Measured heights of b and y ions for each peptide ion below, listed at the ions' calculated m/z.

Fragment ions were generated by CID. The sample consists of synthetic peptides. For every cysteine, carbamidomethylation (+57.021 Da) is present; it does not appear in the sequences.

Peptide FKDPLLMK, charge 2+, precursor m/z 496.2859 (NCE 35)
252.664 / 2 = y4²⁺
276.171 / 27 = b2
278.153 / 6 = y2
391.237 / 35 = y3
423.233 / 21 = b7²⁺
488.250 / 3 = b4
504.321 / 1 = y4
601.334 / 69 = b5
714.419 / 8 = b6
716.401 / 100 = y6
844.496 / 3 = y7
845.459 / 10 = b7

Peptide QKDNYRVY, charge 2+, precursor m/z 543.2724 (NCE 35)
182.081 / 33 = y1
415.196 / 17 = y6²⁺
437.251 / 50 = y3
452.735 / 50 = b7²⁺
479.243 / 17 = y7²⁺
600.314 / 33 = y4
714.357 / 50 = y5
829.384 / 100 = y6